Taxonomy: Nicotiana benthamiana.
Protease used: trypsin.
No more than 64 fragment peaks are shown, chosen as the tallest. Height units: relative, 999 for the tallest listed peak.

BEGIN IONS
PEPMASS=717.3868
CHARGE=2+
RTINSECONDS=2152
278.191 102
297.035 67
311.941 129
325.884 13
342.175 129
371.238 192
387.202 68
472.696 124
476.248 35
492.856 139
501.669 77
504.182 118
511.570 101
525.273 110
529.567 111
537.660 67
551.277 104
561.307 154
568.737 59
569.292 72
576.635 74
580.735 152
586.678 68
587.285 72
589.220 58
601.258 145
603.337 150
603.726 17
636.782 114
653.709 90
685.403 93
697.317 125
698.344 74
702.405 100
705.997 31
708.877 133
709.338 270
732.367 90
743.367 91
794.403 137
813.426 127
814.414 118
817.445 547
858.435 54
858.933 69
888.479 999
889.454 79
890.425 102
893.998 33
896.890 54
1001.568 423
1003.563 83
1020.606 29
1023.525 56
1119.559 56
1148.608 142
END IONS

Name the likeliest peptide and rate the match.
  GDLFLADVNTQLK (prob. 99%)

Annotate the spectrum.
y5+ at 603.34, y6+ at 702.41, parent-NH3++ at 708.88, b7+ at 732.37, b8-H2O+ at 813.43, y7+ at 817.45, y8+ at 888.48, y9+ at 1001.57, y10+ at 1148.61

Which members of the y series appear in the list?
y5, y6, y7, y8, y9 and y10.

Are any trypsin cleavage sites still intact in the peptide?
No missed sites.

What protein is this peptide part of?
Voltage-dependent anion-selective channel protein (LOC104245035, A0A1U7YI13, Nicotiana sylvestris), residues 49 to 61 (not unique: other genes encoding it, 5).

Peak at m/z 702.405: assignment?
mz=702.405; ion=y6+; description=the last 6 residues (VNTQLK), charge 1+